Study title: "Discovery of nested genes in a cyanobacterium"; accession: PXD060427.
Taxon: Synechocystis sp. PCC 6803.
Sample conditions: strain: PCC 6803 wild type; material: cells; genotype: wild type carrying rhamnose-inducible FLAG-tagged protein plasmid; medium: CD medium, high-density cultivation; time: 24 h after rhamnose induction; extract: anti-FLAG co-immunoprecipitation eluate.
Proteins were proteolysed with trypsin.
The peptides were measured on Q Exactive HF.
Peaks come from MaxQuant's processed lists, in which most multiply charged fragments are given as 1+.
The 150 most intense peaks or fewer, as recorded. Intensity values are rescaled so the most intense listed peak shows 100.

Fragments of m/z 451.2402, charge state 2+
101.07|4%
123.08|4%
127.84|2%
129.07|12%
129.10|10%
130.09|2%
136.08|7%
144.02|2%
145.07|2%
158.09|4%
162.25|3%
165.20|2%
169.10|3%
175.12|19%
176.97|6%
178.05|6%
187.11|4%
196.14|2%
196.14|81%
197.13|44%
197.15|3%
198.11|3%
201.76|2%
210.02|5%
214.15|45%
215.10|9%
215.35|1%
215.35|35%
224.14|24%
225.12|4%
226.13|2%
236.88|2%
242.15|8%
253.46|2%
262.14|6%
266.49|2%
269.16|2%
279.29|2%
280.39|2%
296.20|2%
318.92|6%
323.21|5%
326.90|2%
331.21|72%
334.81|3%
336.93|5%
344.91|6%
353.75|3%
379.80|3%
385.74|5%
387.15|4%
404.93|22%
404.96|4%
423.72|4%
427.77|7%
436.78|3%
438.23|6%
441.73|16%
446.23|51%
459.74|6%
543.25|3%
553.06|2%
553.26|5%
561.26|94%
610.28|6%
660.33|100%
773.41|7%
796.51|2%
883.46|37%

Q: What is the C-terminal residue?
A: Arginine, R.

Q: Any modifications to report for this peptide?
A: No, none.

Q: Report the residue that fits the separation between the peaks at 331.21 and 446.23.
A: They sit 115.02 apart, and that matches aspartate (D) (residue mass 115.03).

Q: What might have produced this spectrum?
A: QIVDDGVR - 99%

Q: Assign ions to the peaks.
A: 101.07 (a1); 158.09 (y1-NH3); 175.12 (y1); 187.11 (int(VD-CO)); 214.15 (a2); 215.10 (int(VD)); 224.14 (b2-H2O); 225.12 (b2-NH3); 242.15 (b2); 323.21 (b3-H2O); 331.21 (y3); 387.15 (int(VDDG)); 438.23 (b4-H2O); 446.23 (y4); 543.25 (y5-H2O); 553.26 (b5-H2O); 561.26 (y5); 610.28 (b6-H2O); 660.33 (y6); 773.41 (y7)

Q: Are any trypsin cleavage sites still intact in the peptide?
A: No missed cleavages.

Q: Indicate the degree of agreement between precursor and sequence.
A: Theory gives m/z 451.2405; the error is then -0.7 ppm.

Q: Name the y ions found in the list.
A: y1, y3, y4, y5, y6 and y7.